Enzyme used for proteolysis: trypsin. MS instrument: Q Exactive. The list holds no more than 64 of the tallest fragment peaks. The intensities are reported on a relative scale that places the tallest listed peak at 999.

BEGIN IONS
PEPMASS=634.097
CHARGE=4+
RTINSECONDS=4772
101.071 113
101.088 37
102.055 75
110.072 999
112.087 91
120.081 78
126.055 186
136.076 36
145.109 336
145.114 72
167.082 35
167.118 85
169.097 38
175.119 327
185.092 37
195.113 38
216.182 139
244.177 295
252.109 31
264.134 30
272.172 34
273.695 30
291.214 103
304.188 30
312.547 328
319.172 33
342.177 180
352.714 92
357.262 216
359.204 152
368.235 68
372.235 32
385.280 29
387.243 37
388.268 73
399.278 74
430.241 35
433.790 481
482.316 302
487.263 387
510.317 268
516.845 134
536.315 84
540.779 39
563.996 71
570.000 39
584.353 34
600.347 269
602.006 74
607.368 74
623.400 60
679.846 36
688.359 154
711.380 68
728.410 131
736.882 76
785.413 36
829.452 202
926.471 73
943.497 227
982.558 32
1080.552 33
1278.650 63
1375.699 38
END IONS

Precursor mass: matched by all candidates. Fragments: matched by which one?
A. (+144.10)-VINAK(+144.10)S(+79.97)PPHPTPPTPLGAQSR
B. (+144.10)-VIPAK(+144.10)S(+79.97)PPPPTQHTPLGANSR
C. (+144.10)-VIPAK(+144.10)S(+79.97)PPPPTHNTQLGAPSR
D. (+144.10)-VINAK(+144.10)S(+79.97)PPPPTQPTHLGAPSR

(+144.10)-VIPAK(+144.10)S(+79.97)PPPPTHNTQLGAPSR (C). Matched ions (b and y): 6 for A, 11 for B, 18 for C and 8 for D.

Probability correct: 99%
Peak labels: immonium Q (101.071), immonium H (110.072), immonium R-NH3 (112.087), intact tag (145.109), int. PS-H2O (167.082), int. PP-CO (167.118), int. PA (169.097), y1 (175.119), int. PS (185.092), int. PP (195.113), a1 (216.182), b1 (244.177), int. HN (252.109), y3-NH3 (342.177), b2 (357.262), y3 (359.204), b5^2+ (399.278), y4 (430.241), b6-H3PO4^2+ (433.790), b7-H3PO4^2+ (482.316), y5 (487.263), y10^2+ (540.779), y6 (600.347), y13-NH3^2+ (679.846), y13^2+ (688.359), y7-NH3 (711.380), y7 (728.410), y14^2+ (736.882), y15^2+ (785.413), y8 (829.452), y9-NH3 (926.471), y9 (943.497), y10 (1080.552), y12 (1278.650), y13 (1375.699)